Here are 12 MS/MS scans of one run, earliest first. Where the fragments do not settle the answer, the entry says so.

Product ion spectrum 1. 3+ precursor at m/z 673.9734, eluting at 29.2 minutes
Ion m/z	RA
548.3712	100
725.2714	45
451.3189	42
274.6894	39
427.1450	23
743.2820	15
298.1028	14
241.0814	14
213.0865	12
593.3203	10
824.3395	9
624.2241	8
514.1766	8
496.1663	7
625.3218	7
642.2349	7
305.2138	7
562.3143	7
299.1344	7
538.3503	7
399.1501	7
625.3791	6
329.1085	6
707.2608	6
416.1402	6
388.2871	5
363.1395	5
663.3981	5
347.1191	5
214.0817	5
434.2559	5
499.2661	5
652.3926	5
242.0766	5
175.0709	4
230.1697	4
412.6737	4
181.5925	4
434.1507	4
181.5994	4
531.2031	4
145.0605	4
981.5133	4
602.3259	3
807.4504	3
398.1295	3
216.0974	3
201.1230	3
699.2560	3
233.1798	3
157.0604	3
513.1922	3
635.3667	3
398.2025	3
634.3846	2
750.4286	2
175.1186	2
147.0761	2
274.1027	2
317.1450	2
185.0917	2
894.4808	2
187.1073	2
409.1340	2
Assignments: 451.32 y1+, 548.37 y2+, 274.69 y2++, 663.40 y3+, 750.43 y4+, 807.45 y5+, 894.48 y6+, 981.51 y7+, 241.08 b2-H3PO4+, 298.10 b3-H3PO4+, 427.15 b4-H3PO4+, 514.18 b5-H3PO4+, 642.23 b6-H3PO4+, 743.28 b7-H3PO4+, 145.06 int. SG, 147.08 int. SS-CO, 157.06 int. SS-H2O, 175.07 int. SS, 185.09 int. DP-CO, 187.11 int. VS, 201.12 int. TV, 213.09 int. DP, 216.10 int. SQ, 274.10 int. GES, 299.13 int. SQT-H2O, 317.15 int. SQT, 347.12 int. SGSD, 305.21 intact tag
Call: (ac)-S(ph)EGESQTVVSSGSDPK(tmtpro) [firm]
Calculated monoisotopic mass: 2018.9006 Da | Error: -1.1 ppm | Observed mass: 2018.898 Da

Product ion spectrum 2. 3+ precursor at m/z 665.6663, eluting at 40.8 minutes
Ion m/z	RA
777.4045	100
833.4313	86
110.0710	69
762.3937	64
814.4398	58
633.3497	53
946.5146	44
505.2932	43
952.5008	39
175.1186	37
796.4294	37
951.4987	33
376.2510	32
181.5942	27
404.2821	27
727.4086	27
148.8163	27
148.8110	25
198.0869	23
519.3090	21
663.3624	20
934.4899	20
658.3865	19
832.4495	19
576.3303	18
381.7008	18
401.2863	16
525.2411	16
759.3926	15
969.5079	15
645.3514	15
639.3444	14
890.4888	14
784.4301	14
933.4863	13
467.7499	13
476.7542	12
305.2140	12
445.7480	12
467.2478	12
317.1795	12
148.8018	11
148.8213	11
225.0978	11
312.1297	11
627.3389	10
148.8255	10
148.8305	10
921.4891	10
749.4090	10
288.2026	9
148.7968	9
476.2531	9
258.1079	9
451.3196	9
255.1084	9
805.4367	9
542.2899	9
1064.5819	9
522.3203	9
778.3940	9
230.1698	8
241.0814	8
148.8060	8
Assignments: 175.12 y1+, 288.20 y2+, 401.29 y3+, 658.39 y5+, 525.24 y8++, 376.25 b1+, 505.29 b2+, 633.35 b3+, 762.39 b4+, 833.43 b5+, 946.51 b6+, 542.29 b7++, 727.41 y6-H3PO4+, 814.44 y7-H3PO4+, 951.50 y8-H3PO4+, 476.25 y8-H3PO4++, 1064.58 y9-H3PO4+, 805.44 a5+, 225.10 int. HS, 258.11 int. EQ, 110.07 immonium H, 305.21 intact tag, 952.50 y8-H3PO4+ 13C
Call: (tmtpro)-AEQEAIHSS(ph)QEIIR [good]
Calculated monoisotopic mass: 1993.9795 Da | Error: -1.2 ppm | Observed mass: 1993.977 Da

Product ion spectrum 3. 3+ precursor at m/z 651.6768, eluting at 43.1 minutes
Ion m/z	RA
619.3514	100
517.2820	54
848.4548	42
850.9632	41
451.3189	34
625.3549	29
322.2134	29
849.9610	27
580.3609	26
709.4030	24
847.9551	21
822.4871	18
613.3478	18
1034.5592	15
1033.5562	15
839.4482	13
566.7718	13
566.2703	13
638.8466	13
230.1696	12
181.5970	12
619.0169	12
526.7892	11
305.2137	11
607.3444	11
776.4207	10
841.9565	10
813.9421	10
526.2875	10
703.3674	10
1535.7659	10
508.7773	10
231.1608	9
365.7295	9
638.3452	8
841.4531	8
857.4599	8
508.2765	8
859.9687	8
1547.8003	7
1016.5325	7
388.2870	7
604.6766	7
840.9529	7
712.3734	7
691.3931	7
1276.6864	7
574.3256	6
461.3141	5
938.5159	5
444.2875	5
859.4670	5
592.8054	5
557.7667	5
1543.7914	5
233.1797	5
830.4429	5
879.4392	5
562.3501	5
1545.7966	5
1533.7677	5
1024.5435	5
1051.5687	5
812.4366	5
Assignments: 451.32 y1+, 580.36 y2+, 709.40 y3+, 822.49 y4+, 1024.54 y6+, 461.31 b1+, 231.16 b1++, 566.27 b7++, 562.35 y2-H2O+, 691.39 y3-H2O+, 322.21 b3-H3PO4++, 365.73 b4-H3PO4++, 1033.56 b7-H3PO4+, 517.28 b7-H3PO4++, 638.35 b9-H3PO4++, 619.02 prec-H3PO4+++, 305.21 intact tag, 566.77 b7++ 13C, 638.85 b9-H3PO4++ 13C, 1034.56 b7-H3PO4+ 13C
Call: (tmtpro)-RLS(ph)STSDIEEK(tmtpro) [good]
Calculated monoisotopic mass: 1952.0113 Da | Error: -1.4 ppm | Observed mass: 1952.009 Da

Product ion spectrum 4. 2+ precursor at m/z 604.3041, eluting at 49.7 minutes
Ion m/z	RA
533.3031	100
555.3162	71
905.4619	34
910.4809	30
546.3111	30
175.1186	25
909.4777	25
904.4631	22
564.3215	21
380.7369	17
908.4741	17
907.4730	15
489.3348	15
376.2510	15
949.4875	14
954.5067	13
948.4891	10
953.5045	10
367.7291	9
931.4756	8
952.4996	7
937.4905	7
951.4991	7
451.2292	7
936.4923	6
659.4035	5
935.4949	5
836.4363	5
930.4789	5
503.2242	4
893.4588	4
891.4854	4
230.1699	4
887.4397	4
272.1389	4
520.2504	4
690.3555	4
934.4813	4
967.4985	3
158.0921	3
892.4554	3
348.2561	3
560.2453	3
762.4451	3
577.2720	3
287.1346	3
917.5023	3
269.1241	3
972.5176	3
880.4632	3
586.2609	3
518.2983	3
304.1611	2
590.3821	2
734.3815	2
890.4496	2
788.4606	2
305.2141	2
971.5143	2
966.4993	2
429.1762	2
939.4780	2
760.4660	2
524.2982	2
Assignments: 175.12 y1+, 304.16 y2+, 451.23 y3+, 376.25 b1+, 489.33 b2+, 590.38 b3+, 158.09 y1-NH3+, 287.13 y2-NH3+, 520.25 y4-H3PO4+, 734.38 y6-H3PO4+, 659.40 b4-H3PO4+, 348.26 a1+, 555.32 prec-H3PO4++, 305.21 intact tag
Call: (tmtpro)-ALTS(ph)FER [firm]
Calculated monoisotopic mass: 1206.5970 Da | Error: -2.8 ppm | Observed mass: 1206.594 Da

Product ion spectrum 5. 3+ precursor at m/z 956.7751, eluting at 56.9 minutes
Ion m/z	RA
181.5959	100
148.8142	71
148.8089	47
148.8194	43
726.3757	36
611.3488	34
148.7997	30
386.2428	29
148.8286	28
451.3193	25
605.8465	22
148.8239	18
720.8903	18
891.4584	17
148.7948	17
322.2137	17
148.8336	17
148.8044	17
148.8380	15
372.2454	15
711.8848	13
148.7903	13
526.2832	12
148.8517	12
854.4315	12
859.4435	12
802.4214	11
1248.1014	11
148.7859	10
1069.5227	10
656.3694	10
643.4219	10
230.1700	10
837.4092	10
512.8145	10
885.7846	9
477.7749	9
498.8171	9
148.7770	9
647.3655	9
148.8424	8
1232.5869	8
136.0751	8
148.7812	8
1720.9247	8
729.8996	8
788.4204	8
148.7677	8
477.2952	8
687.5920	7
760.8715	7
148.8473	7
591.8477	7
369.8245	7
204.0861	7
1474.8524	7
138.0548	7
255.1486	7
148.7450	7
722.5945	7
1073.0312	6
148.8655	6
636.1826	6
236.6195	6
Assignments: 451.32 y1+, 611.35 y2+, 726.38 y3+, 854.43 y4+, 1069.52 y6+, 1232.59 y7+, 837.41 y4-NH3+, 643.42 b3-H3PO4+, 322.21 b3-H3PO4++, 386.24 b4-H3PO4++, 526.28 b6-H3PO4++, 136.08 immonium Y
Call: (tmtpro)-RLS(ph)QIS(ph)AGETEYNTQDC(cam)K(tmtpro) [firm]
Calculated monoisotopic mass: 2867.3059 Da | Error: -0.8 ppm | Observed mass: 2867.303 Da

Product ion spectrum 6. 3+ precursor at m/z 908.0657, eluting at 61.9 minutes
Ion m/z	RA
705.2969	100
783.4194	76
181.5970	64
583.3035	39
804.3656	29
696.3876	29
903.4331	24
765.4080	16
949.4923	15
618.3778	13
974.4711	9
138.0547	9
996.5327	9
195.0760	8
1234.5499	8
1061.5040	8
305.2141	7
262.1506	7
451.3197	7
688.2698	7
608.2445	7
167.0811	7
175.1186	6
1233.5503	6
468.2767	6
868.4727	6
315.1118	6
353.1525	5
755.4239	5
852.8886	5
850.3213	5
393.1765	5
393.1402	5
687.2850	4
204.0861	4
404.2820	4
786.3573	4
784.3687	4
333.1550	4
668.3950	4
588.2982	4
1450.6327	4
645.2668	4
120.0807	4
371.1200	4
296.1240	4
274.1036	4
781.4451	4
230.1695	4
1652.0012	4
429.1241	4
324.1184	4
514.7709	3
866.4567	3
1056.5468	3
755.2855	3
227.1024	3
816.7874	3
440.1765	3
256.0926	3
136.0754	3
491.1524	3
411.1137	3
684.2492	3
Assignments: 175.12 y1+, 262.15 y2+, 608.24 y5+, 705.30 y6+, 353.15 y6++, 804.37 y7+, 903.43 y8+, 974.47 y9+, 1061.50 y10+, 1233.55 y12+, 468.28 b1+, 583.30 b2+, 696.39 b3+, 783.42 b4+, 687.29 y6-H2O+, 688.27 y6-NH3+, 786.36 y7-H2O+, 765.41 b4-H2O+, 949.49 b6-H3PO4+, 668.40 a3+, 755.42 a4+, 227.10 int. PE, 256.09 int. SEG-H2O, 274.10 int. SEG, 315.11 int. PGC(cam), 491.15 int. PS(ph)PE, 136.08 immonium Y, 305.21 intact tag, 1234.55 y12+ 13C
Call: (tmtpro)-YDISPS(ph)PESEGDSAVVPGC(cam)ESR [good]
Calculated monoisotopic mass: 2721.1802 Da | Error: -1.8 ppm | Observed mass: 2721.175 Da

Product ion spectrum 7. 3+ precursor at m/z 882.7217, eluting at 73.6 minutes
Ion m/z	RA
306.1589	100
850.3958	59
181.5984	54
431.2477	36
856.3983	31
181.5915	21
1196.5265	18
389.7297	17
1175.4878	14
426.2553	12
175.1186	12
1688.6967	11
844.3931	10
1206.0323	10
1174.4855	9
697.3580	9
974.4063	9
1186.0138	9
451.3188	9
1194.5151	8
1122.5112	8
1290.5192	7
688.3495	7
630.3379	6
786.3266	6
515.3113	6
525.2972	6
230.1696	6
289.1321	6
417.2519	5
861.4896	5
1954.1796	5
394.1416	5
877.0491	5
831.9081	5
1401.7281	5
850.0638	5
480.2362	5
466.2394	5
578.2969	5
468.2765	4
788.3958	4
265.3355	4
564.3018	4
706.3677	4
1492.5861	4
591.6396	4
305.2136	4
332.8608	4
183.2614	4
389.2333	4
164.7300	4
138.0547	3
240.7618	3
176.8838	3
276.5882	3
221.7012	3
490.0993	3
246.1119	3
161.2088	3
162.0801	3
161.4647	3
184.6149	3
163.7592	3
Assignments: 175.12 y1+, 306.16 y2+, 786.33 y6+, 974.41 y8+, 1174.49 y10+, 468.28 b1+, 525.30 b2+, 389.73 b4++, 480.24 b5++, 578.30 b7++, 289.13 y2-NH3+, 861.49 b5-H3PO4+, 431.25 b5-H3PO4++, 630.34 b9-H3PO4++, 850.06 prec-H3PO4+++, 877.05 prec-NH3+++, 394.14 int. MFD, 305.21 intact tag
Call: (tmtpro)-YGPRT(ph)PVSDDAESTSMFDMR [firm]
Calculated monoisotopic mass: 2645.1464 Da | Error: -1.2 ppm | Observed mass: 2645.143 Da

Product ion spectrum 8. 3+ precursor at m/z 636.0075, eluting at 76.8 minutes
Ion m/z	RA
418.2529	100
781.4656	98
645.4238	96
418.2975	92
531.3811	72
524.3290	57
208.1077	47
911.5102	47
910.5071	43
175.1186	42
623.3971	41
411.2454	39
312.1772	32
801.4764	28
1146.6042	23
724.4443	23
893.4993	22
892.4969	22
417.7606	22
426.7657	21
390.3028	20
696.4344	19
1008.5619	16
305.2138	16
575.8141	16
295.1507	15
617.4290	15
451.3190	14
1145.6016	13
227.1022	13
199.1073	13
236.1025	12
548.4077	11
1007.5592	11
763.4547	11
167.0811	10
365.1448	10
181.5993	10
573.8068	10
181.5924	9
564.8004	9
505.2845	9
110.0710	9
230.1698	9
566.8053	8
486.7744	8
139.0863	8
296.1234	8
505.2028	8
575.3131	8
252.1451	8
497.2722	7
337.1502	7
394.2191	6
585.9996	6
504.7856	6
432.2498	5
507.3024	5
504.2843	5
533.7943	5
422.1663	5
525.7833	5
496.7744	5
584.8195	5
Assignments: 175.12 y1+, 312.18 y2+, 411.25 y3+, 524.33 y4+, 623.40 y5+, 724.44 y6+, 781.47 y7+, 910.51 y8+, 1007.56 y9+, 504.28 y9++, 418.30 b1+, 531.38 b2+, 645.42 b3+, 295.15 y2-NH3+, 394.22 y3-NH3+, 507.30 y4-NH3+, 763.45 y7-H2O+, 892.50 y8-H2O+, 801.48 b5-H3PO4+, 390.30 a1+, 617.43 a3+, 199.11 int. PE-CO, 227.10 int. PE, 110.07 immonium H, 305.21 intact tag, 504.79 y9++ 13C, 893.50 y8-H2O+ 13C, 911.51 y8+ 13C
Call: (tmtpro)-LLNSS(ph)PEGTVLVHR [fair]; alternatively (tmtpro)-LLNS(ph)SPEGTVLVHR [speculative]
Localization is not certain.
Observed mass: 1905.001 Da

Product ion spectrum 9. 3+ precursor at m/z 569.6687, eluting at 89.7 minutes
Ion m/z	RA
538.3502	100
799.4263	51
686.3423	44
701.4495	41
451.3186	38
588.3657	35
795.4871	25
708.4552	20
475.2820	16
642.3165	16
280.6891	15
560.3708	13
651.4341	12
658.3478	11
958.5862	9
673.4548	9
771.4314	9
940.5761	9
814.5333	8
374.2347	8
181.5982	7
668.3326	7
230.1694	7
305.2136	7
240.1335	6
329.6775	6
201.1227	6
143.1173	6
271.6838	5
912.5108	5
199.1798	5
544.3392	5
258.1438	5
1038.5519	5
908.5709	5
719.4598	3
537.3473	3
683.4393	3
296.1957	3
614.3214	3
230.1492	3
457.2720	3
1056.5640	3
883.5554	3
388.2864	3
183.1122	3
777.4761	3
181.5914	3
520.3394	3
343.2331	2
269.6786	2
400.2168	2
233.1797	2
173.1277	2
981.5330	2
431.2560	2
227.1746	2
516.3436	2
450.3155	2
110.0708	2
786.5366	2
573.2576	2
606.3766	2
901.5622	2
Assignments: 451.32 y1+, 538.35 y2+, 269.68 y2++, 651.43 y3+, 708.46 y4+, 795.49 y5+, 908.57 y6+, 573.26 b2+, 686.34 b3+, 799.43 b4+, 912.51 b5+, 1056.56 b7+, 520.34 y2-H2O+, 777.48 y5-H2O+, 475.28 b2-H3PO4+, 588.37 b3-H3PO4+, 668.33 b3-H2O+, 701.45 b4-H3PO4+, 814.53 b5-H3PO4+, 901.56 b6-H3PO4+, 981.53 b6-H2O+, 958.59 b7-H3PO4+, 1038.55 b7-H2O+, 658.35 a3+, 771.43 a4+, 173.13 int. IS-CO, 183.11 int. IS-H2O, 199.18 int. II-CO, 201.12 int. IS, 227.17 int. II, 240.13 int. ISG-H2O, 258.14 int. ISG, 305.21 intact tag
Call: (tmtpro)-S(ph)TIIISGISK(tmtpro) [good]; alternatively (tmtpro)-ST(ph)IIISGISK(tmtpro) [speculative]
Localization is not certain.
Calculated monoisotopic mass: 1705.9876 Da | Error: -2.0 ppm | Observed mass: 1705.984 Da

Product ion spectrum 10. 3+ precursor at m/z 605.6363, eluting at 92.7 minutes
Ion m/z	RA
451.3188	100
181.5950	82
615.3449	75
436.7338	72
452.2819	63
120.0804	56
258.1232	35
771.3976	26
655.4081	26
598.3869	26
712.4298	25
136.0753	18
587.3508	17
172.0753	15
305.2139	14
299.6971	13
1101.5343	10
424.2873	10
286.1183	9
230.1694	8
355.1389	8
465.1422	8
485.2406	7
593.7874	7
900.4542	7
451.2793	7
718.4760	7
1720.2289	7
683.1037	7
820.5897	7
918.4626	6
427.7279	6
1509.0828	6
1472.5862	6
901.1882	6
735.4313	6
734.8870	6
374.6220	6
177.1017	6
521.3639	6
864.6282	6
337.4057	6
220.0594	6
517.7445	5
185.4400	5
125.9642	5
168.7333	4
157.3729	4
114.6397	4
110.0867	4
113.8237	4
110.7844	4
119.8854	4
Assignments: 451.32 y1+, 598.39 y2+, 299.70 y2++, 655.41 y3+, 712.43 y4+, 452.28 b1+, 615.34 b2+, 771.40 b4-H3PO4+, 918.46 b5-H3PO4+, 424.29 a1+, 587.35 a2+, 120.08 immonium F, 136.08 immonium Y, 305.21 intact tag
Call: (tmtpro)-FYSS(ph)FSGGFK(tmtpro) [tentative]; alternatively (tmtpro)-FYS(ph)SFSGGFK(tmtpro) [speculative]; alternatively (tmtpro)-FYSSFS(ph)GGFK(tmtpro) [speculative]
Localization is not certain.
Observed mass: 1813.887 Da

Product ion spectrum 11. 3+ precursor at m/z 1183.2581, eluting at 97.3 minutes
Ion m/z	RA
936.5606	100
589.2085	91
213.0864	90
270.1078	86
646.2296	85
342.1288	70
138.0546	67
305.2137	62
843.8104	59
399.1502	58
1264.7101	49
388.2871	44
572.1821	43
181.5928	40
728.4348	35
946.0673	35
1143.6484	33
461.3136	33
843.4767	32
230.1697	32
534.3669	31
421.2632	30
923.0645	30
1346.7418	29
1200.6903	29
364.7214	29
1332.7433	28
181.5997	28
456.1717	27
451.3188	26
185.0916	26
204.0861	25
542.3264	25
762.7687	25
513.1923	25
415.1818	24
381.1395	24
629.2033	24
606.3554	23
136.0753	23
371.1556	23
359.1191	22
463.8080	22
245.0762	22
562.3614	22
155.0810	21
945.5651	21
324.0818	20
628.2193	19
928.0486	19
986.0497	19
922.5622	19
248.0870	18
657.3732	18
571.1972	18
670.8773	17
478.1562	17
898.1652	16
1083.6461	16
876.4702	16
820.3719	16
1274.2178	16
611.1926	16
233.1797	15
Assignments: 248.09 y2+, 589.21 y5+, 646.23 y6+, 461.31 b1+, 562.36 b2+, 359.12 y3-H2O+, 571.20 y5-H2O+, 572.18 y5-NH3+, 628.22 y6-H2O+, 629.20 y6-NH3+, 728.43 b4-H3PO4+, 364.72 b4-H3PO4++, 421.26 b5-H3PO4++, 1083.65 b7-H3PO4+, 542.33 b7-H3PO4++, 606.36 b8-H3PO4++, 670.88 b9-H3PO4++, 936.56 b11-H3PO4++, 1143.65 b15-H3PO4++, 1264.71 b17-H3PO4++, 534.37 a2+, 270.11 int. GPD, 342.13 int. PDE, 399.15 int. GPDE, 415.18 int. PSTE, 456.17 int. PDEN, 136.08 immonium Y, 305.21 intact tag
Call: (tmtpro)-RTPS(ph)LLEQEVK(tmtpro)PSTELEYLGPDEND [good]
Calculated monoisotopic mass: 3546.7628 Da | Error: -2.9 ppm | Observed mass: 3546.752 Da

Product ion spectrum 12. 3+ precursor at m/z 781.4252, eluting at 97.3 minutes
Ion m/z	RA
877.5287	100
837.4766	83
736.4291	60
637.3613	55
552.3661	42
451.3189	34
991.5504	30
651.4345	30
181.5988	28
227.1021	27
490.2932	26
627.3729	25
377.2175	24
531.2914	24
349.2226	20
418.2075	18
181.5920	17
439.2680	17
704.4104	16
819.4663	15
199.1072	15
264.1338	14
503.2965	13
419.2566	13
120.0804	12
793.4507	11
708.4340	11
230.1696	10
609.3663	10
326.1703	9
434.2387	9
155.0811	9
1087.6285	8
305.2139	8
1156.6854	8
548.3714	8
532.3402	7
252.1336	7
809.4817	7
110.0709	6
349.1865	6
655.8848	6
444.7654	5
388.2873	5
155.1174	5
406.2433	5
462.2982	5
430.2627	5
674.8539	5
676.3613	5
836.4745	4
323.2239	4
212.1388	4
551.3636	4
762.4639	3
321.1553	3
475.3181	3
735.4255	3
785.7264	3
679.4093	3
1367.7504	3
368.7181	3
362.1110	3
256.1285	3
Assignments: 451.32 y1+, 552.37 y2+, 651.43 y3+, 877.53 y5+, 439.27 y5++, 676.36 y9++, 419.26 b1+, 490.29 b2+, 637.36 b3+, 736.43 b4+, 837.48 b5+, 991.55 b7+, 762.46 y4-H2O+, 430.26 y5-H2O++, 1156.69 y8-H3PO4+, 627.37 y9-H3PO4++, 655.88 y10-H3PO4++, 704.41 y11-H3PO4++, 819.47 b5-H2O+, 1367.75 b11-H3PO4+, 462.30 a2+, 609.37 a3+, 708.43 a4+, 809.48 a5+, 155.08 int. PG, 199.11 int. TP, 227.10 int. PE, 252.13 int. PGP, 256.13 int. TPG, 326.17 int. PEV, 349.19 int. PGPP, 362.11 int. PPS(ph), 120.08 immonium F, 305.21 intact tag
Call: (tmtpro)-NAFVTPGPPS(ph)IPEVTK(tmtpro) [firm]
Calculated monoisotopic mass: 2341.2580 Da | Error: -1.8 ppm | Observed mass: 2341.254 Da

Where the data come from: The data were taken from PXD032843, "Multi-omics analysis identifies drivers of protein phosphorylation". The sample was prepared from Mus musculus. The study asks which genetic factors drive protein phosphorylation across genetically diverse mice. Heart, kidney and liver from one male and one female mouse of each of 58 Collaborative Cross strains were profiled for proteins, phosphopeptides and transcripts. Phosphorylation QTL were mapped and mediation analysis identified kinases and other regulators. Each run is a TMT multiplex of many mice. Experimental condition: strain: Collaborative Cross strains (mixed in multiplex); material: heart; treatment: fasted 6 hours; extract: Fe-NTA phosphopeptide enrichment; multiplexed samples: male and female mice of 58 Collaborative Cross strains plus pooled reference. The protein sample was treated with trypsin for digestion. Fragmentation was done with HCD.